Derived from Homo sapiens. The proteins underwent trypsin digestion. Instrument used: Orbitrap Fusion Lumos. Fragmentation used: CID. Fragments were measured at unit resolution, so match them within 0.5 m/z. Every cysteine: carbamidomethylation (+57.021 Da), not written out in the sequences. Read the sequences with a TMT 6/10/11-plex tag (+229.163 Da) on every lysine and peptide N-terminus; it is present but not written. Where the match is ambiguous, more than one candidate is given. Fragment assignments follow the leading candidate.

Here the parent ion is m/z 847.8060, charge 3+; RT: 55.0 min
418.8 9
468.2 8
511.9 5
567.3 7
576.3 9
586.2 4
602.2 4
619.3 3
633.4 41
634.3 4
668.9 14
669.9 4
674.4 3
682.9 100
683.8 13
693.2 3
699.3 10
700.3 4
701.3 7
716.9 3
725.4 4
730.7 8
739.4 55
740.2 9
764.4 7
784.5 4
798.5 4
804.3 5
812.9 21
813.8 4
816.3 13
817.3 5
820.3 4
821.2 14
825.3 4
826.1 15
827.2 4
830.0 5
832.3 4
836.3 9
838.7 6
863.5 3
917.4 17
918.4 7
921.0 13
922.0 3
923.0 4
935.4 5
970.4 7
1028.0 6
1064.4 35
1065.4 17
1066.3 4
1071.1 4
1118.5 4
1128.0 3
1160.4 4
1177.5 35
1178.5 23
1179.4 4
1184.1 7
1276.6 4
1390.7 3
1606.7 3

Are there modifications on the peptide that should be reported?
No modifications to list.

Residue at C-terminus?
R (arginine).

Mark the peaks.
  602.2 y5
  701.3 y6
  816.3 y7
  917.4 y8
  1064.4 y9
  1177.5 y10
  1276.6 y11
  1390.7 y12
  1606.7 y14
  586.2 b3
  699.3 b4
  836.3 b5
  418.8 b5++
  935.4 b6
  468.2 b6++
  576.3 b8++
  633.4 b9++
  682.9 b10++
  739.4 b11++
  812.9 b12++
  863.5 b13++
  921.0 b14++
  970.4 b15++
  1071.1 b17++
  1184.1 b19++
  1118.5 b18-H2O++
  700.3 b4 M+1
  817.3 y7 M+1
  1065.4 y9 M+1
  1178.5 y10 M+1

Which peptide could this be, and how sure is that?
* ENILHVSENVIFTDVNSILR | 0.99

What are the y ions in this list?
y5, y6, y7, y8, y9, y10, y11, y12 and y14.

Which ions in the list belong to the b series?
b3, b4, b5, b6, b8, b9, b10, b11, b12, b13, b14, b15, b17 and b19.